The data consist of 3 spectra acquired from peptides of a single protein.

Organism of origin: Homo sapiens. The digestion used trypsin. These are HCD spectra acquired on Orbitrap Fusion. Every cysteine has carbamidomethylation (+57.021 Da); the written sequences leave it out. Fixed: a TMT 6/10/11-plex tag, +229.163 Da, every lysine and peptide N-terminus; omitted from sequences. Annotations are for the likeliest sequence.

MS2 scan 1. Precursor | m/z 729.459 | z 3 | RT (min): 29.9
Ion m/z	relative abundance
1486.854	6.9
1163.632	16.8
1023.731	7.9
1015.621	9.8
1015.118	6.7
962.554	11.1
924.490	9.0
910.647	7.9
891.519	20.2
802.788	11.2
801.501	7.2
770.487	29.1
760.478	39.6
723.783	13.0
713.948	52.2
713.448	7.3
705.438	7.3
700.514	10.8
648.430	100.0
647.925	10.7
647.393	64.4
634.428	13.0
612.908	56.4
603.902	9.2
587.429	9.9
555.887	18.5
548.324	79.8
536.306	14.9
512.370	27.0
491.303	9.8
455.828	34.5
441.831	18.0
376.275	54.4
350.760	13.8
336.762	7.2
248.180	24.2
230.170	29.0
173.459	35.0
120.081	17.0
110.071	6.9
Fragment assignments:
y1 +K: 376.275
y2 +D: 491.303
y3 +G: 548.324
y4 +V: 647.393
y5 +L: 760.478
y6 +M: 891.519
y7 +A: 962.554
y9 +SN: 1163.632
y12 +PII: 1486.854
b1 +K: 587.429
b2 +I: 700.514
b2(2+): 350.760
b4 +PI: 910.647
b4(2+): 455.828
b5 +I: 1023.731
b5(2+): 512.370
b6(2+) +S: 555.887
b7(2+) +N: 612.908
b8(2+) +A: 648.430
b9(2+) +M: 713.948
b10(2+) +L: 770.487
b7-H2O(2+): 603.902
b9-NH3(2+): 705.438
prec-NH3(3+): 723.783
intact tag: 230.170
Rank 1: KIPIISNAMLVGDK
Confidence: 99%

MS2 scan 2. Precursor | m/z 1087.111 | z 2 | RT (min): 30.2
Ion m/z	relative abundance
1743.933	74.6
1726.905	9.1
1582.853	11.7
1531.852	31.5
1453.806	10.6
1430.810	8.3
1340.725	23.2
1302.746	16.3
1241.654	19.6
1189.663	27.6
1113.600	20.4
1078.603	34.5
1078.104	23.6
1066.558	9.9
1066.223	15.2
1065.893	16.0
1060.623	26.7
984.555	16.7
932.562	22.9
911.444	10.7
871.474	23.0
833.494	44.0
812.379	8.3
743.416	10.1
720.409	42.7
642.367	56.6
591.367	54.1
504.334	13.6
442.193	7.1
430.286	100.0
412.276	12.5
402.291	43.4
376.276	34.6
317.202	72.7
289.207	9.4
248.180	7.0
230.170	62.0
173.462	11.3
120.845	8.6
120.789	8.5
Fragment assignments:
y1 +K: 376.276
y2 +Q: 504.334
y3 +S: 591.367
y4 +E: 720.409
y5 +I: 833.494
y6 +V: 932.562
y7 +Q: 1060.623
y8 +E: 1189.663
y9 +L: 1302.746
y10 +Q: 1430.810
y11 +T: 1531.852
y13 +PD: 1743.933
b1 +S: 317.202
b2 +I: 430.286
b4 +PD: 642.367
b5 +T: 743.416
b6 +Q: 871.474
b7 +L: 984.555
b8 +E: 1113.600
b9 +Q: 1241.654
b10 +V: 1340.725
b11 +I: 1453.806
b12 +E: 1582.853
y13-NH3: 1726.905
b2-H2O: 412.276
a1: 289.207
a2: 402.291
prec-H2O(2+): 1078.104
prec-NH3(2+): 1078.603
PDTQ internal: 442.193
intact tag: 230.170
Rank 1: SIPDTQLEQVIESQK
Confidence: 99%

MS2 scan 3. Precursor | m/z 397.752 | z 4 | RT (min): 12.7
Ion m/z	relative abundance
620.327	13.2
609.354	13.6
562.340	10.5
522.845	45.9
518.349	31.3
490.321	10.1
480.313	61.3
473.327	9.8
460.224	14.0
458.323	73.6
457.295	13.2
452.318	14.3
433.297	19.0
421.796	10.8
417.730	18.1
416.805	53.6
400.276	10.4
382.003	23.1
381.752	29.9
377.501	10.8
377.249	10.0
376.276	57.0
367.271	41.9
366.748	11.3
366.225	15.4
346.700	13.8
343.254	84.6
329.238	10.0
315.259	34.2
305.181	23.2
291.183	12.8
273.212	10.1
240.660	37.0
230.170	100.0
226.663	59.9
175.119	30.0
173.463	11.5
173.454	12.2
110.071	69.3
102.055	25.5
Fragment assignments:
y1 +K: 376.276
y2(2+) +K: 367.271
y3(2+) +V: 416.805
y4(2+) +M[Oxidation]: 490.321
b1 +I: 343.254
b2 +H: 480.313
b2(2+): 240.660
b3 +E: 609.354
b3(2+): 305.181
y4-CH4SO(2+): 458.323
a1: 315.259
a2: 452.318
prec-CH4SO(4+): 381.752
immonium E: 102.055
immonium H: 110.071
intact tag: 230.170
prec-CH4SO(4+) M+1: 382.003
Rank 1: IHEM[Oxidation]VKK
Confidence: 99%

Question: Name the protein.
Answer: Long-chain-fatty-acid--CoA ligase ACSBG2 (ACSBG2, Q5FVE4).

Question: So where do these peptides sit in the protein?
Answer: SIPDTQLEQVIESQK (206-220), IHEMVKK (327-333), KIPIISNAMLVGDK (536-549).

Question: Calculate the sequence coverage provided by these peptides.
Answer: 36 of its 666 residues (5%).